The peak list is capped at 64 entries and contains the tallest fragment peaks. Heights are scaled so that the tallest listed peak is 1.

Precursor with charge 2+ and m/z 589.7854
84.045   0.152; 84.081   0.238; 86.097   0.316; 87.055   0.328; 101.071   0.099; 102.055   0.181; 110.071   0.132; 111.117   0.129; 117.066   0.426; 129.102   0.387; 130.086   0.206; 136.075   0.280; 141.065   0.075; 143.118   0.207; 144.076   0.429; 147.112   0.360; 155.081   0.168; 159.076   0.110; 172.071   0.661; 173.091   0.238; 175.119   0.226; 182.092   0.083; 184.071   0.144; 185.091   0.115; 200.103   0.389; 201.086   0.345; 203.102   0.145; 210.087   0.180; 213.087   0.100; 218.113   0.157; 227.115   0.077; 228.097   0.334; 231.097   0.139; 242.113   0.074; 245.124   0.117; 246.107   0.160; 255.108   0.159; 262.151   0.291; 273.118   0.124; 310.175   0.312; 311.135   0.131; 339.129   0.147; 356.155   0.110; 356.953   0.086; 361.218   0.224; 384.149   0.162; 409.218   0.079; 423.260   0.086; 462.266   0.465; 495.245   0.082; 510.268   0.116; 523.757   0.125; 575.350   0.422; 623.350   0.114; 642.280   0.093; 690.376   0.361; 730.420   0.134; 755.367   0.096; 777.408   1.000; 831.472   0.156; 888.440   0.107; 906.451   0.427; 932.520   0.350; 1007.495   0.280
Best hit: [Carbamidomethyl]-GGTESDLTVSR [0.75]; else another sequence or form [0.25]
Marked peaks: 84.045 (imm E-H2O), 86.097 (imm L/I), 87.055 (a1), 102.055 (imm E), 141.065 (internal-GT-H2O), 144.076 (a2), 159.076 (internal-GT), 172.071 (b2), 175.119 (y1), 203.102 (internal-TE-CO), 213.087 (internal-TE-H2O), 231.097 (internal-TE), 245.124 (a3), 255.108 (b3-H2O), 262.151 (y2), 273.118 (b3), 361.218 (y3), 384.149 (b4-H2O), 462.266 (y4), 495.245 (y9-H2O++), 523.757 (y10-H2O++), 575.350 (y5), 690.376 (y6), 777.408 (y7), 888.440 (y8-H2O), 906.451 (y8), 1007.495 (y9)

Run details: The peptides come from proteins digested with trypsin. Fragment ions were generated by HCD.